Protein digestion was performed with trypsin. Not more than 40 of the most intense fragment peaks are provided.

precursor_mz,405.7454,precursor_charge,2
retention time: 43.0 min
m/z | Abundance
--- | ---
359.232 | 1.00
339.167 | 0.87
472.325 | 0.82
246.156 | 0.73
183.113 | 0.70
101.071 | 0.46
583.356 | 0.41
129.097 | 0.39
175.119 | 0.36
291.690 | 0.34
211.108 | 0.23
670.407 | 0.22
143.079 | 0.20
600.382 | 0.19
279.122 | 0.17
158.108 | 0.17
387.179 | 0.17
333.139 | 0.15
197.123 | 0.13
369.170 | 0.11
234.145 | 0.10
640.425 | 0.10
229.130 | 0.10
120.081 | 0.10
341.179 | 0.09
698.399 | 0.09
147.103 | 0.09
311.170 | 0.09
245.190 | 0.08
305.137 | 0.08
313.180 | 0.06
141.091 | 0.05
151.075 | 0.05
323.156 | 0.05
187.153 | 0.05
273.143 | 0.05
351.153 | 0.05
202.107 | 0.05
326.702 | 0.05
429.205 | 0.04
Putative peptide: [-17.0265]-QVQLLAR
Confidence in the match: highly likely
Molecular formula: C36H63N11O10; Precursor mass error: +0.4 ppm; Bond coverage: 4 of 6; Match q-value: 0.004; Order not fixed by the main ion series: Q1-V2
Marked peaks:
101.071 → immonium Q
175.119 → y1
183.113 → a2
211.108 → b2
229.130 → y2-NH3
246.156 → y2
311.170 → a3
339.167 → b3
472.325 → y4
583.356 → y5-NH3
600.382 → y5